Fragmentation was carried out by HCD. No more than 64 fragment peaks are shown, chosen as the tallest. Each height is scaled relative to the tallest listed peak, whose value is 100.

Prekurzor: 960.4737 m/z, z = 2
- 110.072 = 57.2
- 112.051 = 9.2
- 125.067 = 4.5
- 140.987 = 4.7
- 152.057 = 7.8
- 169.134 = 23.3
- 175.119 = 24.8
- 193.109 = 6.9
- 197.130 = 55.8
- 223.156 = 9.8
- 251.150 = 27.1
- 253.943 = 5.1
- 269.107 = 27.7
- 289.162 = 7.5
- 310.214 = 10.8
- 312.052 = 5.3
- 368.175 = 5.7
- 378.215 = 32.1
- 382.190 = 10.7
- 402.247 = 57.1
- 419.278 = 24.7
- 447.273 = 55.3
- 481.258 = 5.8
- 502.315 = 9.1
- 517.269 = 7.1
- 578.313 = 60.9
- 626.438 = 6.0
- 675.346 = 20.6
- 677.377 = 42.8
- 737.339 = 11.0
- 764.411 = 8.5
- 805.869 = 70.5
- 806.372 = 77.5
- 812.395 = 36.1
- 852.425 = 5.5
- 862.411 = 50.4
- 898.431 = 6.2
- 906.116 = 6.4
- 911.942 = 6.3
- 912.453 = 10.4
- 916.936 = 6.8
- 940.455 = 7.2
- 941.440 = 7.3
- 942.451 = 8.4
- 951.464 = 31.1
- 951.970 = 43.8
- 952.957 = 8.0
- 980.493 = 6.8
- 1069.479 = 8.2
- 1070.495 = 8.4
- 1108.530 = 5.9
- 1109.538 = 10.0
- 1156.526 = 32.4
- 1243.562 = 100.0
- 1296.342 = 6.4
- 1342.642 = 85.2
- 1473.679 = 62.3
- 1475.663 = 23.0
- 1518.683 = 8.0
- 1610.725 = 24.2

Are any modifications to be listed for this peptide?
No.

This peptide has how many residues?
Residue count: 17.

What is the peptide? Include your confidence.
1. PVLHMVSSEQHSADLNR | 99%

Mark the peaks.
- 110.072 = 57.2 H immonium
- 112.051 = 9.2 unassigned
- 125.067 = 4.5 unassigned
- 140.987 = 4.7 unassigned
- 152.057 = 7.8 unassigned
- 169.134 = 23.3 a2
- 175.119 = 24.8 y1
- 193.109 = 6.9 unassigned
- 197.130 = 55.8 b2
- 223.156 = 9.8 int. LH-CO
- 251.150 = 27.1 int. LH
- 253.943 = 5.1 unassigned
- 269.107 = 27.7 int. HM
- 289.162 = 7.5 y2
- 310.214 = 10.8 b3
- 312.052 = 5.3 unassigned
- 368.175 = 5.7 int. HMV
- 378.215 = 32.1 unassigned
- 382.190 = 10.7 int. LHM
- 402.247 = 57.1 y3
- 419.278 = 24.7 a4
- 447.273 = 55.3 b4
- 481.258 = 5.8 int. VLHM
- 502.315 = 9.1 unassigned
- 517.269 = 7.1 y4
- 578.313 = 60.9 b5
- 626.438 = 6.0 unassigned
- 675.346 = 20.6 y6
- 677.377 = 42.8 b6
- 737.339 = 11.0 y13(2+)
- 764.411 = 8.5 b7
- 805.869 = 70.5 y14(2+)
- 806.372 = 77.5 y14(2+) isotope
- 812.395 = 36.1 y7
- 852.425 = 5.5 unassigned
- 862.411 = 50.4 y15(2+)
- 898.431 = 6.2 unassigned
- 906.116 = 6.4 unassigned
- 911.942 = 6.3 y16(2+)
- 912.453 = 10.4 unassigned
- 916.936 = 6.8 unassigned
- 940.455 = 7.2 y8
- 941.440 = 7.3 unassigned
- 942.451 = 8.4 unassigned
- 951.464 = 31.1 parent-H2O(2+)
- 951.970 = 43.8 parent-NH3(2+)
- 952.957 = 8.0 unassigned
- 980.493 = 6.8 b9
- 1069.479 = 8.2 unassigned
- 1070.495 = 8.4 unassigned
- 1108.530 = 5.9 b10
- 1109.538 = 10.0 unassigned
- 1156.526 = 32.4 y10
- 1243.562 = 100.0 y11
- 1296.342 = 6.4 unassigned
- 1342.642 = 85.2 y12
- 1473.679 = 62.3 y13
- 1475.663 = 23.0 unassigned
- 1518.683 = 8.0 b14
- 1610.725 = 24.2 y14

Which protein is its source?
Tyrosine-protein phosphatase non-receptor type 12 (PTPN12, Q05209), residues 391 to 407.